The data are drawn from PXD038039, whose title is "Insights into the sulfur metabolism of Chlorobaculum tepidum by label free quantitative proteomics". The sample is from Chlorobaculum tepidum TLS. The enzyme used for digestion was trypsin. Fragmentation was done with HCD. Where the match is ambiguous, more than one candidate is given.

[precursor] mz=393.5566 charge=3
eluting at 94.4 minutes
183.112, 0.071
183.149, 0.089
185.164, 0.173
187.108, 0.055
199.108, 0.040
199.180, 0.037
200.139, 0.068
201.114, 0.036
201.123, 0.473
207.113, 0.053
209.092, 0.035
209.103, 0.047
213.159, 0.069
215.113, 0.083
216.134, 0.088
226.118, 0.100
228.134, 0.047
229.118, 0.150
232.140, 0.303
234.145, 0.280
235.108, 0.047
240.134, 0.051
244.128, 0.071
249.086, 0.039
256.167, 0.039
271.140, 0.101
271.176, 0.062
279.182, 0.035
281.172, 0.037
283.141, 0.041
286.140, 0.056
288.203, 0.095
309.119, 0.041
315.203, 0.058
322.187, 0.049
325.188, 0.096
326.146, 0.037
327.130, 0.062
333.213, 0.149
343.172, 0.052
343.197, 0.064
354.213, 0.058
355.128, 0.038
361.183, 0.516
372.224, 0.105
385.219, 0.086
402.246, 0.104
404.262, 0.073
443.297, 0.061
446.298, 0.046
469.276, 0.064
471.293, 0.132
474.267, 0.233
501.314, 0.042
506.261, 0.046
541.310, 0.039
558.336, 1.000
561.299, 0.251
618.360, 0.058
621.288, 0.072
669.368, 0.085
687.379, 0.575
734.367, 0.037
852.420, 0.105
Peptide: KSVVGFSLEGR
Certainty: 0.98
Formula: C52H87N15O16 | Theoretical neutral mass: 1177.6455 Da | Precursor mass error: +2.1 ppm | Explained intensity: 34% | Bond coverage: 7 of 10 | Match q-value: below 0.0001 | Taxon: Chlorobaculum tepidum | Observed mass: 1177.648 Da | Order not fixed by the main ion series: K1-S2, V4-G5, G10-R11
Peaks accounted for:
m/z 199.108: b2-NH3
m/z 215.113: y2-NH3
m/z 216.134: b2
m/z 232.140: y2
m/z 256.167: int. VVG
m/z 315.203: b3
m/z 343.172: y3-H2O
m/z 361.183: y3
m/z 443.297: a5
m/z 471.293: b5
m/z 474.267: y4
m/z 561.299: y5
m/z 618.360: b6
m/z 687.379: b7-H2O
Probable second peptide in the scan: DKVYDIIVSK (3+), giving y2 234.145, b2 244.128, y3 333.213, b3 343.197, y4 446.298, b4 506.261, b5 621.288, b6 734.367